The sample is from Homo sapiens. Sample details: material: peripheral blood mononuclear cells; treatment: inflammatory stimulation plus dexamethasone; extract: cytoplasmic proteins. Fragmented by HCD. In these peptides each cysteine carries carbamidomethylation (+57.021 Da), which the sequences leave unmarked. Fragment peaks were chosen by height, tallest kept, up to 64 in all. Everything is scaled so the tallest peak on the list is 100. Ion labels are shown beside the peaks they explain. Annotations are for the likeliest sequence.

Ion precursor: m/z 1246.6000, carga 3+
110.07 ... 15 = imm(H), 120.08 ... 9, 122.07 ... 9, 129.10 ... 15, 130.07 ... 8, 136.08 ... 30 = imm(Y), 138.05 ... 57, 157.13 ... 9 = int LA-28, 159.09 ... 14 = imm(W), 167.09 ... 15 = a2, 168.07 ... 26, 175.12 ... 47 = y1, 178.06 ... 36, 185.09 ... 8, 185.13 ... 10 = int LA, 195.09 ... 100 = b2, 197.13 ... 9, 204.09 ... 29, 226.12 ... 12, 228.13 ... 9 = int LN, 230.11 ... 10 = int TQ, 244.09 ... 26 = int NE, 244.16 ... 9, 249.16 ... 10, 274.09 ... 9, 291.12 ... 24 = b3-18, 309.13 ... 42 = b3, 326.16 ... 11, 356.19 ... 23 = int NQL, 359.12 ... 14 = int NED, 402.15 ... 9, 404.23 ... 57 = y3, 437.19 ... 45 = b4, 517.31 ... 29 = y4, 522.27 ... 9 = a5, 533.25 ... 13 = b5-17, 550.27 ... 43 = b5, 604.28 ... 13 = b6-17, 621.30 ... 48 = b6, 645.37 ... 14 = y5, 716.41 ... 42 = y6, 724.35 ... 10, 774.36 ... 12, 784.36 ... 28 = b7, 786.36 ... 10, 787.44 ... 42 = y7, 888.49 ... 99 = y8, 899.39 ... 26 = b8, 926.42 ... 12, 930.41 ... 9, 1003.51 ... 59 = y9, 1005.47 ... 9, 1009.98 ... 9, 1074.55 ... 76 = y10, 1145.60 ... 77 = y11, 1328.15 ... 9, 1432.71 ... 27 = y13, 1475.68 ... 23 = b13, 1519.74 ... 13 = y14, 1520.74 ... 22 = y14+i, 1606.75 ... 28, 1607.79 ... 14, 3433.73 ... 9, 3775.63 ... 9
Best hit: GHNQLAYDGKDYIALNEDLSSWTAADTAAQITQR via the M+1 peak
Est. probability: 85%
Other candidates: GHNQLAYDGKDYIALN[+0.9840]EDLSSWTAADTAAQITQR (5%)
Either deamidation, or the instrument picked a heavier isotope.
Mods: none
Calculated monoisotopic mass: 3735.7765 Da
Intensity explained: 75%
Backbone bonds with an ion: 20 of 33
Precursor neutral mass: 3736.778 Da (M+1 peak)
Order taken from the database: G1-H2, G9-I13, A14-S20, W22-T23, T32-Q33